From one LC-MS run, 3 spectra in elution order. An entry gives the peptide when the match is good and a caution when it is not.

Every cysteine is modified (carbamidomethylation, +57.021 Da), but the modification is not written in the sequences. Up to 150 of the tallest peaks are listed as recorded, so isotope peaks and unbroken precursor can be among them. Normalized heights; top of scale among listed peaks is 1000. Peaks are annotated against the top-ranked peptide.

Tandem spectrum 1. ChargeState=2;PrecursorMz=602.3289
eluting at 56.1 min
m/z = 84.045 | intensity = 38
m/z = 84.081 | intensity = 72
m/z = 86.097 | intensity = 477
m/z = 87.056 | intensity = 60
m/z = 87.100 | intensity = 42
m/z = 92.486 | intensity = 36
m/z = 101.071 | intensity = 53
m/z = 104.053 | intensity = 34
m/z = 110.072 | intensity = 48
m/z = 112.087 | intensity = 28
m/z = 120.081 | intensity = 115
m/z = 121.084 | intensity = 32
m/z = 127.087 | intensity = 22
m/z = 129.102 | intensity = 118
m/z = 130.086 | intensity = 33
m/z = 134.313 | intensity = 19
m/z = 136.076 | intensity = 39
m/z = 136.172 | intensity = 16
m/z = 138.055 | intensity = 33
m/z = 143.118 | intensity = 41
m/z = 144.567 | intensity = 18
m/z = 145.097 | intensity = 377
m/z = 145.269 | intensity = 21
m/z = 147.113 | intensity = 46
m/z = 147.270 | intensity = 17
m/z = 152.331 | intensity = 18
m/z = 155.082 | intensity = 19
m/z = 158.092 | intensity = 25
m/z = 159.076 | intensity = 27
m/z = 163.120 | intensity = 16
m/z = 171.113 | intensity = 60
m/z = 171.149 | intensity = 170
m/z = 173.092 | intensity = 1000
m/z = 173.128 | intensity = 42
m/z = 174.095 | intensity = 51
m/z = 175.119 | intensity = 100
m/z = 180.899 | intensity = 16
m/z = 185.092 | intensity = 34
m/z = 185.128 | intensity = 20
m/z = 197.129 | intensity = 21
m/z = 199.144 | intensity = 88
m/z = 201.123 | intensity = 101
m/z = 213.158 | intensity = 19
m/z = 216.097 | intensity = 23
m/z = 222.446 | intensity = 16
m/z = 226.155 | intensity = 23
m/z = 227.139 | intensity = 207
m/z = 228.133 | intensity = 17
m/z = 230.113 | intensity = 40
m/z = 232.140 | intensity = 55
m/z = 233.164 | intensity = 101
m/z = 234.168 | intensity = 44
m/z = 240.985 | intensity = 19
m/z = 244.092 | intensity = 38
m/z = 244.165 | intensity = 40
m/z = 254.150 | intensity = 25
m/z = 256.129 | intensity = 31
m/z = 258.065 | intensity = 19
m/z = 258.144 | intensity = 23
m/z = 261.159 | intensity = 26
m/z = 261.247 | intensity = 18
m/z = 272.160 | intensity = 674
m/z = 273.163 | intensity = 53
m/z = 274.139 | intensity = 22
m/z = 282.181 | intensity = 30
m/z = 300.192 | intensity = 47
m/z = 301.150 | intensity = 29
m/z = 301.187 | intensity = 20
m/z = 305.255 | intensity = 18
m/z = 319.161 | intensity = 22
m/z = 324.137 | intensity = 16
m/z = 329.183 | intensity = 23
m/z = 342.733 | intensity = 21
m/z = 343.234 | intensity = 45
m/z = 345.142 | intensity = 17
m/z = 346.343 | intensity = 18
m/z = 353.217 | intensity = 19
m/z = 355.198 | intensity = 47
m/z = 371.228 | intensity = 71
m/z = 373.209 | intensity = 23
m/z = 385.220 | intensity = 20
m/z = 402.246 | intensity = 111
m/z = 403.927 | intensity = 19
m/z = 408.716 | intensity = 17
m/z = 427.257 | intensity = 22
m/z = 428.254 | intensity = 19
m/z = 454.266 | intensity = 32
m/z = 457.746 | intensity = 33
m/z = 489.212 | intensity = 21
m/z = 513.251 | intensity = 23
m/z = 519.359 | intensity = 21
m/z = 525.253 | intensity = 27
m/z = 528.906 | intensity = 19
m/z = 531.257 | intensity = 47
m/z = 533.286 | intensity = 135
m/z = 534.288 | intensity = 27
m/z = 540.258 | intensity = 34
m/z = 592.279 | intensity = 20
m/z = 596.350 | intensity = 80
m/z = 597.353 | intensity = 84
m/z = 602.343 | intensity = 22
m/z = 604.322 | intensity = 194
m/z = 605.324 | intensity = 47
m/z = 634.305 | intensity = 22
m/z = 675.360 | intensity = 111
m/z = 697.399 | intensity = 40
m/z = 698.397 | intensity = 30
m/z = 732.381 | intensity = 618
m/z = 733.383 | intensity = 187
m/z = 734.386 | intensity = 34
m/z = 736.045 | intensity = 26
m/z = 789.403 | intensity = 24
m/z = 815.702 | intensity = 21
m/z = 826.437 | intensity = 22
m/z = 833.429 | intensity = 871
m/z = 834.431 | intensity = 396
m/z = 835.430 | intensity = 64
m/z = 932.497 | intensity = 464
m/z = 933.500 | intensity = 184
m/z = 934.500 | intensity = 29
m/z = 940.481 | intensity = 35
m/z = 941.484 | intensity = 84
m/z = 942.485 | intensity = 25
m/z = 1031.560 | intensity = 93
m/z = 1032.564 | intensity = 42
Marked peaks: no assignments
Possible peptides: none found

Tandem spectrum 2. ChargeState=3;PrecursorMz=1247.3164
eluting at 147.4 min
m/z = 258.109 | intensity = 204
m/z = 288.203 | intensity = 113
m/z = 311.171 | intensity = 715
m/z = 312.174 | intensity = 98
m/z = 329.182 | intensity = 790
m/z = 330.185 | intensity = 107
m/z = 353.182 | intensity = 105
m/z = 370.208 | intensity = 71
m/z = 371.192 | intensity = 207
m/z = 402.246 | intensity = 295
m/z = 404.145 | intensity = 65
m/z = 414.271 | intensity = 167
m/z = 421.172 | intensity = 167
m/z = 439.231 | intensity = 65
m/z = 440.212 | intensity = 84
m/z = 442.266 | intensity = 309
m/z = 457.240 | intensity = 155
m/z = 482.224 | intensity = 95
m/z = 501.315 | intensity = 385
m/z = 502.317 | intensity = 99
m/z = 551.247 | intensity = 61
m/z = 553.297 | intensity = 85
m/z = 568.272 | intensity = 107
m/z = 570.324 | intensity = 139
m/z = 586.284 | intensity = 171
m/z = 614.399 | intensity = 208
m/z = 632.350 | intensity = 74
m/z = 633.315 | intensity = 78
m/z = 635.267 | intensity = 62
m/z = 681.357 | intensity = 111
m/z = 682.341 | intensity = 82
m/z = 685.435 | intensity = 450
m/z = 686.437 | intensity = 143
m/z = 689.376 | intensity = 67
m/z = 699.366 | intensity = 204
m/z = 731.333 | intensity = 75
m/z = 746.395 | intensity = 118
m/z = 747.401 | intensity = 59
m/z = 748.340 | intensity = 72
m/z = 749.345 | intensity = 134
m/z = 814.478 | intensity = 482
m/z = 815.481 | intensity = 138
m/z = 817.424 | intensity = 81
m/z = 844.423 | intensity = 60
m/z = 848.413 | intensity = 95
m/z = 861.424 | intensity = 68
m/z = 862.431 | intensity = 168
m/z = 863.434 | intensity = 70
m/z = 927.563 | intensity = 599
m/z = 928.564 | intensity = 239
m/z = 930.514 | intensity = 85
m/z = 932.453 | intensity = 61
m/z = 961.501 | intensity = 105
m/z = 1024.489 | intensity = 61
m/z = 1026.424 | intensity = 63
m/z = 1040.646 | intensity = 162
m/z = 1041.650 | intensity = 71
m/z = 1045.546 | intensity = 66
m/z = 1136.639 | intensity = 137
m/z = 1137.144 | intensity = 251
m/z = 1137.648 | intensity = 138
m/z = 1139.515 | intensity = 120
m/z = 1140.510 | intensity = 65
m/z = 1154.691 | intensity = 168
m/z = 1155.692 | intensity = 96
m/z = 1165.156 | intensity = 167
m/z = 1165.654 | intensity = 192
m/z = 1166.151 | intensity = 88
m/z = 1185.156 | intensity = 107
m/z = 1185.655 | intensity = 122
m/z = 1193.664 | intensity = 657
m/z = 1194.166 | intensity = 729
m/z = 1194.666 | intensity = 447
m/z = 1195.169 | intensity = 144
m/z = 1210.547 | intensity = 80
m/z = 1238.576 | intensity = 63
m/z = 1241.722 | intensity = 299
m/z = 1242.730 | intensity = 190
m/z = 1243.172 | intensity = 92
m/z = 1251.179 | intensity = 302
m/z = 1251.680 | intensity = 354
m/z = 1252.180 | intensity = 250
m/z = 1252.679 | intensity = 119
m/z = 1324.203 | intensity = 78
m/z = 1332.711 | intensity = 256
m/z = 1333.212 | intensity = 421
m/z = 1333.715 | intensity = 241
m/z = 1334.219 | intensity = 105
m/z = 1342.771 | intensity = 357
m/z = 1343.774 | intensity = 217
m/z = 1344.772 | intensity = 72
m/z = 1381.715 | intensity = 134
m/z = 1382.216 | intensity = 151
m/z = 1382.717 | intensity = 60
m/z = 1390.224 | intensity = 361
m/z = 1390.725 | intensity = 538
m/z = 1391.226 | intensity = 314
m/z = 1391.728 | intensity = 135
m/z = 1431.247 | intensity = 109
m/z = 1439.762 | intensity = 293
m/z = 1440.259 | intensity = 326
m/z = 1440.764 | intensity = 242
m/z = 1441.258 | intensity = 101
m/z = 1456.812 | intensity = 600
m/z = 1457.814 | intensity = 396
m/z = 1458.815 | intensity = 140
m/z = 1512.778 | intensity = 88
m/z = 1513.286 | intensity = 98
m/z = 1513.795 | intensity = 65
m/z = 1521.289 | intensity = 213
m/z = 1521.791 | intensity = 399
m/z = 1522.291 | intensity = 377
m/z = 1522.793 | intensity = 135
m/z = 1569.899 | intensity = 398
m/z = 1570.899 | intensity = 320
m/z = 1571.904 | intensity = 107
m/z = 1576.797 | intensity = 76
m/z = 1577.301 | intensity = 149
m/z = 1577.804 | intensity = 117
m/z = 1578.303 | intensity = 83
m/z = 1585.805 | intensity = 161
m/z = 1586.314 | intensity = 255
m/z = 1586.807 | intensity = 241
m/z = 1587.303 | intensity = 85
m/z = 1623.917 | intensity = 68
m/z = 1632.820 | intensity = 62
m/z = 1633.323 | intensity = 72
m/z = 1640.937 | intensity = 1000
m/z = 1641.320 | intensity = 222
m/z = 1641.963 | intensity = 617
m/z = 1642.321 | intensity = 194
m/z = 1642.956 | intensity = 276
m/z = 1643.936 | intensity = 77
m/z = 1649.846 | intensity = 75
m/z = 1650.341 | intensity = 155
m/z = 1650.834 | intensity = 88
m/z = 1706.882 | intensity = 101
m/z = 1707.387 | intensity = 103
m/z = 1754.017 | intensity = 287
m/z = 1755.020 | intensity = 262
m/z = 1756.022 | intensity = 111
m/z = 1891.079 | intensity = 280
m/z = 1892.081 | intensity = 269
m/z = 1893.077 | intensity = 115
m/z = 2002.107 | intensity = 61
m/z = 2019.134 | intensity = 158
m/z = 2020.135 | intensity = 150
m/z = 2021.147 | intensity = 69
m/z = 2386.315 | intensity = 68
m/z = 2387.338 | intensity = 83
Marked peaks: no assignments
Possible peptides: no reliable match

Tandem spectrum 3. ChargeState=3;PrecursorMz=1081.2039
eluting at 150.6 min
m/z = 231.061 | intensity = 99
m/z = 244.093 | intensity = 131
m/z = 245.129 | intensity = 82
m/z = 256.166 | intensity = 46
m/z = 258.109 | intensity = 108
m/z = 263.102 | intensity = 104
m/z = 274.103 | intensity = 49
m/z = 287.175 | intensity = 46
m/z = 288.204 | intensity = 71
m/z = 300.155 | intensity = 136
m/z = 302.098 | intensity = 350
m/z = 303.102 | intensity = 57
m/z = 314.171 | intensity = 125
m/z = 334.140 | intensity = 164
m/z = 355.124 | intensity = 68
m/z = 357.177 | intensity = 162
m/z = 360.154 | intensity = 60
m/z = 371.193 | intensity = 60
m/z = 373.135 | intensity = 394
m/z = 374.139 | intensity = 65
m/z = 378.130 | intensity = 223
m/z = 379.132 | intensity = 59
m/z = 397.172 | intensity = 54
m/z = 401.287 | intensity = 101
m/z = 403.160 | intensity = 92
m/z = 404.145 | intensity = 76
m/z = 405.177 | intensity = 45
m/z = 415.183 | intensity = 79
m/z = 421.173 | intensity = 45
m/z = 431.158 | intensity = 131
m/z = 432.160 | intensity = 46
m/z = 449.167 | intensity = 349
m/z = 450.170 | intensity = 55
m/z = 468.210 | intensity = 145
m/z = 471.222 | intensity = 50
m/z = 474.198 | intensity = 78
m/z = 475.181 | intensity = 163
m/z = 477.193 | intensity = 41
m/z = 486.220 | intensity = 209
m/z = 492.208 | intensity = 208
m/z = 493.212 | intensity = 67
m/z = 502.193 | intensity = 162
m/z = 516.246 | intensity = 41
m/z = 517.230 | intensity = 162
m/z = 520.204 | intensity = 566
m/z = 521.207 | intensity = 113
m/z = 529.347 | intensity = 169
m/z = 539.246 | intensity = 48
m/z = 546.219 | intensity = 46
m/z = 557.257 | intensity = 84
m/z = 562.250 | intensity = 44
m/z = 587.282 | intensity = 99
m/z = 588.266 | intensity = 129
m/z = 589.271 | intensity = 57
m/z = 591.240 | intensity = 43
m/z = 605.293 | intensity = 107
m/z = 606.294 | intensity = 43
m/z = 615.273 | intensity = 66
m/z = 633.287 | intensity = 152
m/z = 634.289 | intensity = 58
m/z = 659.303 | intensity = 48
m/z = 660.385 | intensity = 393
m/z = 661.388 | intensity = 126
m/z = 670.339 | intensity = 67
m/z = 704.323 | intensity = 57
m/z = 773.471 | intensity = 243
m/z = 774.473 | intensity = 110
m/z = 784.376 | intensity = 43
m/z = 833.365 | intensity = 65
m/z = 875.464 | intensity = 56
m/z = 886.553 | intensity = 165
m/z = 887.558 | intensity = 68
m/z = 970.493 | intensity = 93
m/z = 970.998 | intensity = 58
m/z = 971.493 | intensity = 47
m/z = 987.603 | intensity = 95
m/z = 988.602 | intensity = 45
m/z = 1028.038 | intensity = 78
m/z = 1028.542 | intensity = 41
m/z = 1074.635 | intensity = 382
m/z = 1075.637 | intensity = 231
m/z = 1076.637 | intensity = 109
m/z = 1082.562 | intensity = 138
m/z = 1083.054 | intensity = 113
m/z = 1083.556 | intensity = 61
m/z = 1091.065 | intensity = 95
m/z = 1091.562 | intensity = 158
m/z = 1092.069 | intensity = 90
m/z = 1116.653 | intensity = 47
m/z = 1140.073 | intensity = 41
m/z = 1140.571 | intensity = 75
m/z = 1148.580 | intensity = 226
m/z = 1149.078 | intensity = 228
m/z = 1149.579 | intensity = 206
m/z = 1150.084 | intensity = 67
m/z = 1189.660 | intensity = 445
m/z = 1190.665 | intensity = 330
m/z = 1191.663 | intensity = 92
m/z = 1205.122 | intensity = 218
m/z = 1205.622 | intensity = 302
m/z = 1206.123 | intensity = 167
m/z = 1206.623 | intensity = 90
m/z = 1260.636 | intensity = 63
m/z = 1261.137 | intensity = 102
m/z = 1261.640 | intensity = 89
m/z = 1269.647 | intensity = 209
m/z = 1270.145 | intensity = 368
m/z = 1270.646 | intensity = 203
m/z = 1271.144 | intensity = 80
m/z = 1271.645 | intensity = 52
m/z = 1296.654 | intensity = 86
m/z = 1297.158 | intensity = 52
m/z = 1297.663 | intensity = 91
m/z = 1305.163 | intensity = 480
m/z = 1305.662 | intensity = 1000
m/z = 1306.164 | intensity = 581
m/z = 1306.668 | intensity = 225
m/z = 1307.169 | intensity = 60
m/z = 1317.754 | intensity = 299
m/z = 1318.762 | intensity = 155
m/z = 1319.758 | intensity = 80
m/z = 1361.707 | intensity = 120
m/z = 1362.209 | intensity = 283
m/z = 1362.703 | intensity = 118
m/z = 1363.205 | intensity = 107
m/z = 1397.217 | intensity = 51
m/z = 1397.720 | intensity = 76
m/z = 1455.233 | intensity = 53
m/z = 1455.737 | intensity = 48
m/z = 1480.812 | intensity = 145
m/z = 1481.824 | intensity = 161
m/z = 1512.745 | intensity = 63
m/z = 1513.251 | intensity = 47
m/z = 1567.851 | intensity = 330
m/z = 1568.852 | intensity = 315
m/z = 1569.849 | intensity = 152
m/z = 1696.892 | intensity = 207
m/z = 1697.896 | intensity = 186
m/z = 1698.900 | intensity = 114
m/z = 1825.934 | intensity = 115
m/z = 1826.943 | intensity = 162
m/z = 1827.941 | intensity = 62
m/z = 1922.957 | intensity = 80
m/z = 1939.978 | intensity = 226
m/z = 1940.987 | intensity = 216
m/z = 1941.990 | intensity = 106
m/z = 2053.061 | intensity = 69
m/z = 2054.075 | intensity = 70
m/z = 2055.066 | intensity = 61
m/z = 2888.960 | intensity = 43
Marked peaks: no assignments
Possible peptides: no peptide assigned

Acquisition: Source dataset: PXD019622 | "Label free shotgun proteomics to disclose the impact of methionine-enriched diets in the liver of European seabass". Sample species: Dicentrarchus labrax. European seabass juveniles were fed plant-based diets with four dietary methionine levels (0.77%, 1%, 1.36% and 1.66% w/w; 1% is the reference diet) for 85 days in triplicate tanks. Liver proteomes of three fish per tank (nine per diet) were compared by label-free shotgun proteomics to assess the hepatic response to methionine supplementation. Recorded for this sample: material: liver; time: 85 days of feeding. Digestion of the proteins employed trypsin. Instrument = Q Exactive.